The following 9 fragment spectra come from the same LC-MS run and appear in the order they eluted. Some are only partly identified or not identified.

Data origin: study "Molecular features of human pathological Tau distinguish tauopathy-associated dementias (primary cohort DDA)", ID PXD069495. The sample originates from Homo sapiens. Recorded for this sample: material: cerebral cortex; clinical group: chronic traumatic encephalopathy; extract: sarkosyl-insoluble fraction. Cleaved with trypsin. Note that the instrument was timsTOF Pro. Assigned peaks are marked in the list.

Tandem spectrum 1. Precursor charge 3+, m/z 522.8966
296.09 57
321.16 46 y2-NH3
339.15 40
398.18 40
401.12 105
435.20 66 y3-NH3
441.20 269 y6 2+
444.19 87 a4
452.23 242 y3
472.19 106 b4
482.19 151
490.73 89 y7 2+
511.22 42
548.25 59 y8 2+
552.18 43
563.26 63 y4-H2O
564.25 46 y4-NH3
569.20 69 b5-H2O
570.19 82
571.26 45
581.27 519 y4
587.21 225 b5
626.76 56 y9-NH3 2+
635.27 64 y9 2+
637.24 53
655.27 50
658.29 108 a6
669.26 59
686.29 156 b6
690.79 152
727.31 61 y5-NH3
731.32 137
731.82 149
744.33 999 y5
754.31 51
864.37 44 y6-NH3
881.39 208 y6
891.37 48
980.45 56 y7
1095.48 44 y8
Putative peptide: DVT[Dehydrated]C[Propionamide]DVHYENYR - low, 55% or D[Dehydrated]VTC[Propionamide]DVHYENYR - very low, 35%
Source protein: Septin-5 (SEPTIN5, Q99719) | Protein's organism: Homo sapiens

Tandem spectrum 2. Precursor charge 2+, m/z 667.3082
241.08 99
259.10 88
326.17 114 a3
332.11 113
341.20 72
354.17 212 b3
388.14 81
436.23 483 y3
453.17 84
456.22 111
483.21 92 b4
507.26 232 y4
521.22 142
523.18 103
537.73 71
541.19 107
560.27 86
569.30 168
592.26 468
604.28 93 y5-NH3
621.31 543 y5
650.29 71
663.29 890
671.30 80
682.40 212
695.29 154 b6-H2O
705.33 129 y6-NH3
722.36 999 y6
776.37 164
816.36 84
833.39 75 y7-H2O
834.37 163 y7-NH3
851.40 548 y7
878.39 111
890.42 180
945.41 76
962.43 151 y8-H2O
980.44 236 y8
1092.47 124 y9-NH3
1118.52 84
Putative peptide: [Glu->pyro-Glu]-ELEEETNAFNR - medium, 75%

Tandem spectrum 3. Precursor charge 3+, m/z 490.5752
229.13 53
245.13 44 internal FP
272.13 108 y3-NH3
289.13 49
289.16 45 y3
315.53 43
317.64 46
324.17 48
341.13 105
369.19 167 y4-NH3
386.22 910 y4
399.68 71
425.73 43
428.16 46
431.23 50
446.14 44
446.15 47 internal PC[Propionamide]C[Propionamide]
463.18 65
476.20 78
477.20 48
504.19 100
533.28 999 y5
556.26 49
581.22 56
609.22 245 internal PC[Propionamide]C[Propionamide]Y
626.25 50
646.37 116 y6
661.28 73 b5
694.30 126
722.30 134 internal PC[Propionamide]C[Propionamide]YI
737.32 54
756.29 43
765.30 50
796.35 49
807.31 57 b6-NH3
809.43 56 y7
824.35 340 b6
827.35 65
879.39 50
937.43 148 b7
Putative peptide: SKPC[Propionamide]C[Propionamide]YIFPGGR - fairly high, 90%
Modifications: propionamide on C4 and propionamide on C5 | Formula: C65H100N18O17S2 | Calculated monoisotopic mass: 1468.6955 Da | Precursor mass error: +5.6 ppm

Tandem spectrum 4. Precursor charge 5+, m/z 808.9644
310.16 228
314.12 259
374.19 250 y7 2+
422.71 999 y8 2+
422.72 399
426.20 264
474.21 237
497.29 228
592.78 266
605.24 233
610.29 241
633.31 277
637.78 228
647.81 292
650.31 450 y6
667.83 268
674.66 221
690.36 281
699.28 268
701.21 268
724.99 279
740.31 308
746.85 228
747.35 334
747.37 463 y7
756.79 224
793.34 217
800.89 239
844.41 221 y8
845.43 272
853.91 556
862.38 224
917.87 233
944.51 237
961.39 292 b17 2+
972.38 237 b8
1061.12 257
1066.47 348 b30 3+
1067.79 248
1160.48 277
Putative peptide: EEMGHLM[Oxidation]QAEDTSHHTAPMSVPEPHAATASPPTDGTTR - very low, 20% or EEM[Oxidation]GHLMQAEDTSHHTAPMSVPEPHAATASPPTDGTTR - very low, 15%

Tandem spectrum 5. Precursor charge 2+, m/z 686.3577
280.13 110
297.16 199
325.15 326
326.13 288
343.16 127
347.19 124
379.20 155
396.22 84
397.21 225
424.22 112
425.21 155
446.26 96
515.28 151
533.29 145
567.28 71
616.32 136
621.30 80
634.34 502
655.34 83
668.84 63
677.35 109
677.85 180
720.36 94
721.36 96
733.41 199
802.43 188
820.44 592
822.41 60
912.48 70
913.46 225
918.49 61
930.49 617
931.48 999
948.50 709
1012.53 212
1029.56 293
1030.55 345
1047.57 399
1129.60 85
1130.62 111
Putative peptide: unassigned

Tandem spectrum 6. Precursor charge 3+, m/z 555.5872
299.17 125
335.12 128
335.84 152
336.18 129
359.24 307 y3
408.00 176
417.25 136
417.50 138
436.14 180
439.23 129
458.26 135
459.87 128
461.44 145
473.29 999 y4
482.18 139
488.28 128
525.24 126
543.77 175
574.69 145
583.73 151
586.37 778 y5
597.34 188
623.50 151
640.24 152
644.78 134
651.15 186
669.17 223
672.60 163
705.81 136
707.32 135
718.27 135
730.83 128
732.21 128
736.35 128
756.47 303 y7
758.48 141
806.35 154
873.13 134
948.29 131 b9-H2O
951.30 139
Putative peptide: EQAPDSVEGLLNALR with an iron(III) ion in place of three protons (+52.911 Da); the site is not settled - low, 40%

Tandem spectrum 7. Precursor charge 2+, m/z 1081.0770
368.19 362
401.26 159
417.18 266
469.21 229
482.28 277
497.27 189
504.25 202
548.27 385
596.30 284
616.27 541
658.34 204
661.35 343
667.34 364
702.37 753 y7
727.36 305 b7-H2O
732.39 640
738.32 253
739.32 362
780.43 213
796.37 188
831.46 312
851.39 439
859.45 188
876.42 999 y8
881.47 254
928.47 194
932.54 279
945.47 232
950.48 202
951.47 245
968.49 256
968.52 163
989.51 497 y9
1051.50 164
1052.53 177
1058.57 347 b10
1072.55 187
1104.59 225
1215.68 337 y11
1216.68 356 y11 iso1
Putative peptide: ELQSSSLSLLLLC[Propionamide]PSSAVNK via the M+1 peak - fairly high, 90%
Modifications: propionamide on C13 | Formula: C93H162N24O32S | Calculated monoisotopic mass: 2159.1508 Da | Source protein: Probable E3 ubiquitin-protein ligase HECTD4 (HECTD4, Q9Y4D8) | Protein's organism: Homo sapiens

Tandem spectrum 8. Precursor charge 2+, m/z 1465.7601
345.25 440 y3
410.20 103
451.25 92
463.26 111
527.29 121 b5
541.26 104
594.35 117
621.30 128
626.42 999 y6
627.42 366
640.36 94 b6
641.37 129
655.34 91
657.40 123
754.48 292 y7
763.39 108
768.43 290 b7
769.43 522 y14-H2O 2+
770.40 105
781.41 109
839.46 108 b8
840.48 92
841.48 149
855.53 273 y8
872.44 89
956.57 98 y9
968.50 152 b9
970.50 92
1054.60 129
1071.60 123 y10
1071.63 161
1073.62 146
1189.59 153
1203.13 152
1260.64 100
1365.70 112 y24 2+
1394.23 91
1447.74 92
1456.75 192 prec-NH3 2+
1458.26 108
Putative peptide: AQVIDLQAEGYWEELLDTTQPAIVVK via the M+1 peak - fairly high, 85%
Modifications: none | Formula: C133H209N31O43 | Calculated monoisotopic mass: 2928.5121 Da | Source protein: F-box only protein 2 (FBXO2, Q9UK22) | Protein's organism: Homo sapiens

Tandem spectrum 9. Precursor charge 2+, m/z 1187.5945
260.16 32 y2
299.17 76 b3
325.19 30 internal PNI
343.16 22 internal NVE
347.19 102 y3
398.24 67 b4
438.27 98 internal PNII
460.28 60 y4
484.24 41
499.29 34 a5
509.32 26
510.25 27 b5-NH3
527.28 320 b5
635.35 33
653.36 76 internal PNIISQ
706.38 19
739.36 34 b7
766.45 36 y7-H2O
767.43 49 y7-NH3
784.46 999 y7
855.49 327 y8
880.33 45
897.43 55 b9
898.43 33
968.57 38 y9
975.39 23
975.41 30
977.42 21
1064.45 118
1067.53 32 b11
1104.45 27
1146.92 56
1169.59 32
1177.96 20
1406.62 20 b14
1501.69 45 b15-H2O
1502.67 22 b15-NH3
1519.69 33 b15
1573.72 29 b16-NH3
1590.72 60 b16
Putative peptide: ALNVEPDGTGLTC[Trioxidation]SLAPNIISQL - fairly high, 85%
Modifications: trioxidation on C13 | Formula: C100H168N26O38S | Calculated monoisotopic mass: 2373.1734 Da | Precursor mass error: +0.5 ppm | Source protein: Peroxiredoxin-5, mitochondrial (PRDX5, P30044) | Protein's organism: Homo sapiens